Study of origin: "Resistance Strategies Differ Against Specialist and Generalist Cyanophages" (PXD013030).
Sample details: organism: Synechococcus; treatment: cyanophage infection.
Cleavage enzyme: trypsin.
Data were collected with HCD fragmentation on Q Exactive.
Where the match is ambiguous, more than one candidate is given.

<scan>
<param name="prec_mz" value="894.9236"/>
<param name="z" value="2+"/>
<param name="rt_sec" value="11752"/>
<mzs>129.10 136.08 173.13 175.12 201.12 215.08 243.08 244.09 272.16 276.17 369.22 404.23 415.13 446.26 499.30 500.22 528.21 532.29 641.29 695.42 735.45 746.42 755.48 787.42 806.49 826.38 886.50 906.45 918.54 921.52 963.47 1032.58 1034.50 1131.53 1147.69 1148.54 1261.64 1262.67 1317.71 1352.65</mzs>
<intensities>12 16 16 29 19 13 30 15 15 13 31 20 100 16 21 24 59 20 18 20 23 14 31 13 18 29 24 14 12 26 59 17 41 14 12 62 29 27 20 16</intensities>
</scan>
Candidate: C(pyrocam)VDGLLNAGC(cam)TLQQTR
Confidence in the match: 0.75
Lower-ranked matches: none in contention
Neutral mass: 1787.833 Da
Peak labels:
175.12: y1
215.08: a2
243.08: b2
276.17: y2
404.23: y3
415.13: b4
500.22: a5
528.21: b5
532.29: y4
641.29: b6
746.42: y6
826.38: b8
906.45: y7
963.47: y8
1034.50: y9
1131.53: y10-NH3
1148.54: y10
1261.64: y11